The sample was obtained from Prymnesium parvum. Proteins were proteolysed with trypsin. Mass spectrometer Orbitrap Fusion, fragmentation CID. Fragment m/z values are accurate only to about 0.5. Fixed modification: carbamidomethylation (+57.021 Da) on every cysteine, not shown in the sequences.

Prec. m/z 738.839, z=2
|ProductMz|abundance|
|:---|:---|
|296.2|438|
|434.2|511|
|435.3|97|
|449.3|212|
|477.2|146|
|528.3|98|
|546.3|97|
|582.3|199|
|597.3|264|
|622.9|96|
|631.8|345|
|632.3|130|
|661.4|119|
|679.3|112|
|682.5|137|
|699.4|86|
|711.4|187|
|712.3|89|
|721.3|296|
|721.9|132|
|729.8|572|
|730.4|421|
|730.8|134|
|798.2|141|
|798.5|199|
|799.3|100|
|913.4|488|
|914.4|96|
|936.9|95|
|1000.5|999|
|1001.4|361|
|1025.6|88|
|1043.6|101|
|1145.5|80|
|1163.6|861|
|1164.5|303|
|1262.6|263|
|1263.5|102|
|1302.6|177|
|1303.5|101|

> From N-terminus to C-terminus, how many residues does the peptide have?
Length: 12 residues.

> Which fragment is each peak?
m/z 1000.5: y8
m/z 1163.6: y9
m/z 729.8: precursor-H2O²⁺
m/z 434.2: y3
m/z 913.4: y7
m/z 296.2: b3-H2O
m/z 1001.4: y8 isotope
m/z 631.8: y10²⁺
m/z 1164.5: y9 isotope
m/z 597.3: y4
m/z 1262.6: y10
m/z 449.3: a4
m/z 798.5: y6
m/z 582.3: y9²⁺
m/z 711.4: y5
m/z 1302.6: b11
m/z 477.2: b4
m/z 682.5: y11²⁺
m/z 661.4: b6-H2O
m/z 679.3: b6
m/z 1263.5: y10 isotope
m/z 1303.5: b11 isotope
m/z 1043.6: b9
m/z 435.3: y3 isotope
m/z 546.3: b5-H2O
m/z 914.4: y7 isotope
m/z 622.9: y10-H2O²⁺
m/z 712.3: y5 isotope
m/z 1145.5: y9-H2O

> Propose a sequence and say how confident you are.
ITVYSDSNYCVR (prob. 99%)

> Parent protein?
ribonuclease H (AB1Y20_023563, A0AB34JGM7), residues 252 to 263.